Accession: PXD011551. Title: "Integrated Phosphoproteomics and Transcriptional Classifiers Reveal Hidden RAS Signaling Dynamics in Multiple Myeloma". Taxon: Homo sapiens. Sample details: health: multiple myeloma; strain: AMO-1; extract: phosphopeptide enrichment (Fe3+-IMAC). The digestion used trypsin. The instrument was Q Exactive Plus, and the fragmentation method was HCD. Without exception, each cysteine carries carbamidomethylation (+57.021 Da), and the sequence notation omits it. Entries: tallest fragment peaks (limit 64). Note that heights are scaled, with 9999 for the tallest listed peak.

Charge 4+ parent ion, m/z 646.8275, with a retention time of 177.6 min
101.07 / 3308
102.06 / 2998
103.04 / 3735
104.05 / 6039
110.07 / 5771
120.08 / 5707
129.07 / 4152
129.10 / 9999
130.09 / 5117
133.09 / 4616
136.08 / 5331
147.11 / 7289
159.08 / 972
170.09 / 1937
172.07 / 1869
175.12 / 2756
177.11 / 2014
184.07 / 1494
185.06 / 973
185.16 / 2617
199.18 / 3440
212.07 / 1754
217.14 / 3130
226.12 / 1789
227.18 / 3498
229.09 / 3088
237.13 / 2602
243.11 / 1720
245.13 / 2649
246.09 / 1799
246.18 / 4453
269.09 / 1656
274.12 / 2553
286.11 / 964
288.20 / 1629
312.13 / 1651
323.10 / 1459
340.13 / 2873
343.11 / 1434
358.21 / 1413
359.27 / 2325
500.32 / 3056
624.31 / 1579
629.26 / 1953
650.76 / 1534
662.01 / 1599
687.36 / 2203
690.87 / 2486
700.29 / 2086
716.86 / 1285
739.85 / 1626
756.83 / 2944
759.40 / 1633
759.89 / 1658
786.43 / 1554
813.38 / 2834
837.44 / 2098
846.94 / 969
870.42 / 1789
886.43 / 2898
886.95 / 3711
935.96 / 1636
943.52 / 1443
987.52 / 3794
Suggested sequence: AGNNMLLVGVHGPRT(ph)PCEEILVK
Est. probability: 0.99
Modified residues: phosphorylation on T15
Formula: C108H183N32O35PS2
Mass error: +4.1 ppm
Explained intensity: 45%
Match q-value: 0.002
Species: Homo sapiens
Residues the ladder does not order: A1-G2, N4-L6, G9-T15, P16-I20
Annotation:
* 101.07 = a2
* 102.06 = imm E
* 104.05 = imm M
* 110.07 = imm H
* 129.07 = b2
* 129.10 = y1-H2O
* 130.09 = y1-NH3
* 147.11 = y1
* 243.11 = b3
* 246.18 = y2
* 286.11 = int. GNN
* 340.13 = b4-NH3
* 358.21 = int. MLL
* 359.27 = y3
* 624.31 = y16 3+
* 629.26 = int. PCEEI
* 662.01 = y17 3+
* 690.87 = y12-H3PO4 2+
* 759.40 = y13-H3PO4 2+
* 837.44 = y15-H3PO4 2+
* 886.43 = y15 2+
* 935.96 = y16 2+
* 943.52 = y17-H3PO4 2+
* 987.52 = y8